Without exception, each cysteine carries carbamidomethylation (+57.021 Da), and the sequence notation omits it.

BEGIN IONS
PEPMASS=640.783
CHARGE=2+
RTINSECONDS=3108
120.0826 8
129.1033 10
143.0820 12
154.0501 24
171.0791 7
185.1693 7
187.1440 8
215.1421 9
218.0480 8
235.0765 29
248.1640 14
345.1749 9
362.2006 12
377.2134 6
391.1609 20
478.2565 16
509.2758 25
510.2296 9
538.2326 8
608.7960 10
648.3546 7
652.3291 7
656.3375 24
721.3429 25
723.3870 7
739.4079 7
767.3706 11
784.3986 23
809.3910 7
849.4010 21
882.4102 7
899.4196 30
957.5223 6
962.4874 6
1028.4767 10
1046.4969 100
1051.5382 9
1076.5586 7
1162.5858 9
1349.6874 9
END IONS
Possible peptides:
  SM[Oxidation]FDQFFNTK: 0.99
Mods: oxidation on M2; Molecular formula: C58H81N13O18S; Theoretical neutral mass: 1279.5543 Da; Intensity explained: 58%; Observed mass: 1279.551 Da; Residues whose order the peaks leave open: S1-M2, T9-K10
What each peak is:
m/z 120.08: imm. F
m/z 129.10: y1-H2O
m/z 235.08: b2
m/z 248.16: y2
m/z 345.17: y3-NH3
m/z 362.20: y3
m/z 391.16: int(FDQ)
m/z 509.28: y4
m/z 538.23: int(FDQF)
m/z 656.34: y5
m/z 767.37: y6-NH3
m/z 784.40: y6
m/z 882.41: y7-NH3
m/z 899.42: y7
m/z 1028.48: y8-H2O
m/z 1046.50: y8

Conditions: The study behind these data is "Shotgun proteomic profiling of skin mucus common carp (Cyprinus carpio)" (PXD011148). This one is from Cyprinus carpio. Recorded for this sample: material: skin mucus; treatment: Ichthyophthirius multifiliis exposure by cohabitation; time: 9 days post-exposure; group: exposed 9 days. Protease used: trypsin. Source instrument: TripleTOF 5600.